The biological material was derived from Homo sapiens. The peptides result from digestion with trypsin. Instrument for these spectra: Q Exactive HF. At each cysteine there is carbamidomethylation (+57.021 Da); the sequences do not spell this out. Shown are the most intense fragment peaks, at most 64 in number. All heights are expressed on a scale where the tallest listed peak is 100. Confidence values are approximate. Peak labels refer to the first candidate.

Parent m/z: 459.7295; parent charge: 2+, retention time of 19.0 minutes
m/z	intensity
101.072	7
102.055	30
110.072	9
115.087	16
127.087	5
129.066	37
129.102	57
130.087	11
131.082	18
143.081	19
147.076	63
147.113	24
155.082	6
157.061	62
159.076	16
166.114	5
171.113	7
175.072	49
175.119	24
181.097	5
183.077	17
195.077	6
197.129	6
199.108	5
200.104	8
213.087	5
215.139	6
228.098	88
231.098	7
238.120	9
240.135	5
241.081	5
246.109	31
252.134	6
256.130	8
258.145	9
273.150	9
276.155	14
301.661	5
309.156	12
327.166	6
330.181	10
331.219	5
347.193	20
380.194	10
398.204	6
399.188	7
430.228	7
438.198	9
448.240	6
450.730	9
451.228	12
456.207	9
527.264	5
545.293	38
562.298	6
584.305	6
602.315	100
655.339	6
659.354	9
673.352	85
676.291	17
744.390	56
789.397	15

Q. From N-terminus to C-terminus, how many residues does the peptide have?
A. The peptide has 10 residues.

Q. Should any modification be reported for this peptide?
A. No, none to report.

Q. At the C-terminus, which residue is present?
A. Lysine, symbol K.

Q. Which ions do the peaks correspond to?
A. 147.11 = y1, 276.16 = y2, 347.19 = y3, 448.24 = y4, 545.29 = y5, 273.15 = y5^2, 602.32 = y6, 301.66 = y6^2, 673.35 = y7, 744.39 = y8, 175.07 = b2, 246.11 = b3, 129.10 = y1-H2O, 130.09 = y1-NH3, 258.15 = y2-H2O, 430.23 = y4-H2O, 584.31 = y6-H2O, 655.34 = y7-H2O, 157.06 = b2-H2O, 228.10 = b3-H2O, 147.08 = a2, 450.73 = p-H2O^2, 101.07 = AG-CO internal, 115.09 = AA-CO internal, 127.09 = GP-CO internal, 129.07 = AG internal, 131.08 = SA-CO internal, 143.08 = AA internal, 155.08 = GP internal, 159.08 = SA internal, 171.11 = PT-CO internal, 181.10 = PT-H2O internal, 199.11 = PT internal, 200.10 = AAG internal, 238.12 = GPT-H2O internal, 256.13 = GPT internal, 327.17 = AGPT internal, 399.19 = PTAE internal, 102.06 = immonium E

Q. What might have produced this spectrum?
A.
1) SSAAGPTAEK: 99%